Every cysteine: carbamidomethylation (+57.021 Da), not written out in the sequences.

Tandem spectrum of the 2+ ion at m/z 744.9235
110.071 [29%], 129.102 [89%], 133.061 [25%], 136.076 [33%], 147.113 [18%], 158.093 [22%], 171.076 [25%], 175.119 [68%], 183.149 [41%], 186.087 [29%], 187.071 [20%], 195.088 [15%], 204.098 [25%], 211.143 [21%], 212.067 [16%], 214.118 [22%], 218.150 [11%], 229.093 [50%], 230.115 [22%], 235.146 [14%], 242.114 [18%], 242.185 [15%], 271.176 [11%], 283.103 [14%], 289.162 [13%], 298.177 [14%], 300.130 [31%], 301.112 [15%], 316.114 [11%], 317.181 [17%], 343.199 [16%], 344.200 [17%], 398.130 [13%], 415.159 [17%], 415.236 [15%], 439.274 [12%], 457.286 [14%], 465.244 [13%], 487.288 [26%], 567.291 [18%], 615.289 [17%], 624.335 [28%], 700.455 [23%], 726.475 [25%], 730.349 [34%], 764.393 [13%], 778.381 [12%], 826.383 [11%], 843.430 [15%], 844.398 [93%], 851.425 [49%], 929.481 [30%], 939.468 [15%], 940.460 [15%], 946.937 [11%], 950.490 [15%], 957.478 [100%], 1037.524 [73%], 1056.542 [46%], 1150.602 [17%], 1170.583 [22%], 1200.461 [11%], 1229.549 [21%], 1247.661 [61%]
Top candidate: LKPLSVSYNPATAK [99%]
Mods: none
Formula: C68H113N17O20
Calculated mass: 1487.8348 Da
Share of listed intensity explained: 29%
Cleavages seen: 9 of 13
Precursor neutral mass: 1487.832 Da
Cleavage: one end was not made by the enzyme
Ions assigned:
129.102  y1-H2O
1037.524  y10
1247.661  y12
851.425  y8
136.076  Y immonium
624.335  y12(2+)
487.288  y5
567.291  y11-NH3(2+)
147.113  y1
1150.602  y11
242.185  b2
950.490  y9
298.177  PLS internal
764.393  y7
218.150  y2

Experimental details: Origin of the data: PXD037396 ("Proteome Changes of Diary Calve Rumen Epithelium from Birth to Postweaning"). The sample comes from Bos taurus. The sample: strain: Holstein; material: rumen epithelium. Protein cleavage by trypsin. Peptides were fragmented with HCD and the spectra were recorded on Q Exactive HF.